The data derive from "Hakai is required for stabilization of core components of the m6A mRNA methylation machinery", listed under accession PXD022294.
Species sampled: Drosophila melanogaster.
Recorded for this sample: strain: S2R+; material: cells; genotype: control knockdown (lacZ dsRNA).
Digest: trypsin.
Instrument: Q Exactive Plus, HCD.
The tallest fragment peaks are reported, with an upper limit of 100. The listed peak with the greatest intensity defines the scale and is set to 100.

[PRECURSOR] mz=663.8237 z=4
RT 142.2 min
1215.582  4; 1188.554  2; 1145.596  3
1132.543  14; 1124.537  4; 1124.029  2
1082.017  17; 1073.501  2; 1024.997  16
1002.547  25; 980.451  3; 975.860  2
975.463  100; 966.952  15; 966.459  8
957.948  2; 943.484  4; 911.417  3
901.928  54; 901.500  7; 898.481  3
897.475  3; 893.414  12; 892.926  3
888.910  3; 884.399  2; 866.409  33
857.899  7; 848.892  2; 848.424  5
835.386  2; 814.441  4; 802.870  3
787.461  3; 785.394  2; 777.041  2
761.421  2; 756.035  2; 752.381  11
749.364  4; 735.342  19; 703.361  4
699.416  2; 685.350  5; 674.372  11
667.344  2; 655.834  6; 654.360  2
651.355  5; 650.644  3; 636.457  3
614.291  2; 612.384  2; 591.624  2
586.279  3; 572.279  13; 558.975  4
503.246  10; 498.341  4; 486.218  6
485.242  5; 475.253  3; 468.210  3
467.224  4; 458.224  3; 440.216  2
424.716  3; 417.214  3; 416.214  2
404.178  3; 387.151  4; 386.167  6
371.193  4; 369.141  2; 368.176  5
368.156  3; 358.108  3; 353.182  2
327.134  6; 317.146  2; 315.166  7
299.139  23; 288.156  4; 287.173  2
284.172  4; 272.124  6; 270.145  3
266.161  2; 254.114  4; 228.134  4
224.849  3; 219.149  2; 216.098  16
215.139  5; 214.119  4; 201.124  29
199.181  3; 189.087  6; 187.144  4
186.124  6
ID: SLSTTNVFAC(nem)SDRPTVIYSSNHK (prob. 0.99)
Calculated mass: 2651.2650 Da
Error: +0.3 ppm
Explained intensity: 66%
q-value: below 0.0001
Protein match: DNA damage-binding protein 1 (pic, Q9XYZ5)
Measured neutral mass: 2651.266 Da
Marked peaks:
284.17	y2
485.24	y4
572.28	y5
735.34	y6
368.18	y6^2
848.42	y7
424.72	y7^2
1145.60	y10
651.36	y11^2
752.38	y13^2
866.41	y14^2
901.93	y15^2
975.46	y16^2
650.64	y16^3
1025.00	y17^2
1082.02	y18^2
1132.54	y19^2
201.12	b2
288.16	b3
703.36	b7
802.87	b14^2
266.16	y2-H2O
857.90	y14-NH3^2
892.93	y15-H2O^2
893.41	y15-NH3^2
966.46	y16-H2O^2
966.95	y16-NH3^2
1073.50	y18-NH3^2
1124.03	y19-NH3^2
270.15	b3-H2O
371.19	b4-H2O
586.28	b6-H2O
685.35	b7-H2O
186.12	internal-NV-CO
189.09	internal-ST
214.12	internal-NV
216.10	internal-TN
315.17	internal-TNV
317.15	internal-TTN
404.18	internal-STTN
416.21	internal-TTNV
1124.54	y19-NH3^2 iso1